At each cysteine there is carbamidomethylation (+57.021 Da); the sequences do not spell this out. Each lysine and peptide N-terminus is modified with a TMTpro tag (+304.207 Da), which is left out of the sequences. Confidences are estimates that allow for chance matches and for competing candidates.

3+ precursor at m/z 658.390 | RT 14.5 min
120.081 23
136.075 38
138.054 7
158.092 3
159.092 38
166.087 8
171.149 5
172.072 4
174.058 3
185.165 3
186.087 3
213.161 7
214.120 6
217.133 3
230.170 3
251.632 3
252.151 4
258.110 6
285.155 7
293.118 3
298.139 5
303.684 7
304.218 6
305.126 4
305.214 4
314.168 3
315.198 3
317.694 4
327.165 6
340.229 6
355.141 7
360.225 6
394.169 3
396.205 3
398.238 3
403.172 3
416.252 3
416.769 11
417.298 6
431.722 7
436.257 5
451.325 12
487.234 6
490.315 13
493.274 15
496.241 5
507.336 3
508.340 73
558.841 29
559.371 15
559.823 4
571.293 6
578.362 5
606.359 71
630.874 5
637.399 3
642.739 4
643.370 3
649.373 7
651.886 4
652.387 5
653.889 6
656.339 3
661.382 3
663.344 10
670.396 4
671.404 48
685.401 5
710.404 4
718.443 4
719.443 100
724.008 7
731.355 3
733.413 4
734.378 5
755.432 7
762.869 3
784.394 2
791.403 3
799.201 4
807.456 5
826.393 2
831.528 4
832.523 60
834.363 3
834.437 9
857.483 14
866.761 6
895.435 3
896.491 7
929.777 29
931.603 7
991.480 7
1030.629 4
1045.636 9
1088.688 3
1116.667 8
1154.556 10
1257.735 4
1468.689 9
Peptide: MGLIIVNAWYGK, confident
Theoretical neutral mass: 1972.1465 Da
Intensity explained: 53%
Cleavages seen: 10 of 11
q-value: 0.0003
Protein match: DnaJ homolog subfamily C member 11 (DNAJC11, Q9NVH1)
Organism: Homo sapiens
Order taken from the database: G11-K12
Explained peaks:
* 719.443 = b4
* 508.340 = y2
* 606.359 = b3
* 832.523 = b5
* 671.404 = y3
* 136.075 = immonium Y
* 159.092 = immonium W
* 493.274 = b2
* 857.483 = y4
* 1045.636 = b7
* 1116.667 = b8
* 931.603 = b6
* 213.161 = internal IV
* 285.155 = internal VNA
* 214.120 = internal VN
* 436.257 = b1
* 652.387 = p-H2O+++
* 578.362 = a3
* 305.214 = tag ion
* 186.087 = internal NA
* 398.238 = internal IVNA
* 158.092 = internal NA-CO
* 185.165 = internal IV-CO

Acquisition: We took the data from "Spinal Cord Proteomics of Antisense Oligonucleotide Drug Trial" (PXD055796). Taxon: Homo sapiens. The sample: run type: fraction series; material: spinal cord tissue; extract: high-pH reversed-phase peptide fraction; fraction: 62. The protease here was trypsin. Mass spectrometer Orbitrap Astral, fragmentation HCD.